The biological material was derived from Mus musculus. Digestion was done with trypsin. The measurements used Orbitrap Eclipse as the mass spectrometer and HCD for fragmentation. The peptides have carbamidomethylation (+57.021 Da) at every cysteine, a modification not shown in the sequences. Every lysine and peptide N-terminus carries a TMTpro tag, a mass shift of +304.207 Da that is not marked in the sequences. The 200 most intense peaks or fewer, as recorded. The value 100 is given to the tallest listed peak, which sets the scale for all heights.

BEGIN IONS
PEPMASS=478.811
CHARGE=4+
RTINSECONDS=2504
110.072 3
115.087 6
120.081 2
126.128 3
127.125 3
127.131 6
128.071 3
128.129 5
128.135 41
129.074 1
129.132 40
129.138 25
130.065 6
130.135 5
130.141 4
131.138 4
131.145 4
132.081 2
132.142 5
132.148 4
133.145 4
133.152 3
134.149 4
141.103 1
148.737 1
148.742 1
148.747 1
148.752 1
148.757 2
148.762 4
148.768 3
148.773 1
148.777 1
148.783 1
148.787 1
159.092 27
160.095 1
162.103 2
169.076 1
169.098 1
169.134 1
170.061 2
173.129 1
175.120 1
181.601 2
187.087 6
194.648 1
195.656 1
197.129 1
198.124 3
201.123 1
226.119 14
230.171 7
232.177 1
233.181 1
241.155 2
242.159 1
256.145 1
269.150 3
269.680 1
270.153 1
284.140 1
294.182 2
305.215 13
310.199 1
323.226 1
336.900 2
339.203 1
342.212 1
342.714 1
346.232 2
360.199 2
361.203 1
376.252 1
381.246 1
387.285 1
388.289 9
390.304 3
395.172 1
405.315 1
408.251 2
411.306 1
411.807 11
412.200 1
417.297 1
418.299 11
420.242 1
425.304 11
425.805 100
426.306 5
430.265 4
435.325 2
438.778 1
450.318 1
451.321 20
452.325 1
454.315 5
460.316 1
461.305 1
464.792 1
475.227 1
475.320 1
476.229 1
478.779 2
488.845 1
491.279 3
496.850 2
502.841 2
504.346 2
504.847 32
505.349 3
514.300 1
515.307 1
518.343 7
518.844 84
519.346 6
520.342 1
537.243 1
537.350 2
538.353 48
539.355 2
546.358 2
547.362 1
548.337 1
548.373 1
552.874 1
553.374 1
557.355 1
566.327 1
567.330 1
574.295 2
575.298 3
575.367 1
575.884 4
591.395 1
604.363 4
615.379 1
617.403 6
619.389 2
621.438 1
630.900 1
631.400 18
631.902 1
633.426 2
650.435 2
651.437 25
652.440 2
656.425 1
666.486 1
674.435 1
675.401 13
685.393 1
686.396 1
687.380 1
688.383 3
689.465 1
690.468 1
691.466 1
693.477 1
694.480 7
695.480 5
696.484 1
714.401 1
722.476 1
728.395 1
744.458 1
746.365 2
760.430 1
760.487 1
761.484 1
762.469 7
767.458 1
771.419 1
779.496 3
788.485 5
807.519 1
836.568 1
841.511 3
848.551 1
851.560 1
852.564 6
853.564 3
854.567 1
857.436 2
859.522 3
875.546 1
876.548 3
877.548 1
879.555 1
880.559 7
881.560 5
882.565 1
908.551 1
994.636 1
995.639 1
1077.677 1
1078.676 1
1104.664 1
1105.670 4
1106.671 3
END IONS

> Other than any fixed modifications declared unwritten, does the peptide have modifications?
No, none.

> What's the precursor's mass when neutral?
Result 1911.215 Da; calc: (m/z − 1.00728) × 4.

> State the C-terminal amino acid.
K, lysine.

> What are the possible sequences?
LKWPQLSK 99%

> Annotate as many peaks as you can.
126.128 tag reporter
127.125 tag reporter
127.131 tag reporter
128.129 tag reporter
128.135 tag reporter
129.132 tag reporter
129.138 tag reporter
130.135 tag reporter
130.141 tag reporter
131.138 tag reporter
131.145 tag reporter
132.142 tag reporter
132.148 tag reporter
133.145 tag reporter
133.152 tag reporter
134.149 tag reporter
159.092 Imm-W
160.095 Imm-W 13C
173.129 internal-LS-28
198.124 internal-PQ-28
201.123 internal-LS
226.119 internal-PQ
256.145 internal-WP-28
269.680 y2^2
284.140 internal-WP
305.215 intact tag
339.203 internal-PQL
381.246 y4-18^2
390.304 a1
412.200 internal-WPQ
418.299 b1
425.805 b2^2
426.306 b2^2 13C
430.265 y5-17^2
438.778 y5^2
451.321 y1
452.325 y1 13C
518.844 b3^2
519.346 b3^2 13C
520.342 y2-18
538.353 y2
539.355 y2 13C
591.395 internal-KW-28
619.389 internal-KW
631.400 b5^2
631.902 b5^2 13C
633.426 y3-18
651.437 y3
652.440 y3 13C
761.484 y4-18
762.469 y4-17
779.496 y4
859.522 y5-17
876.548 y5
877.548 y5 13C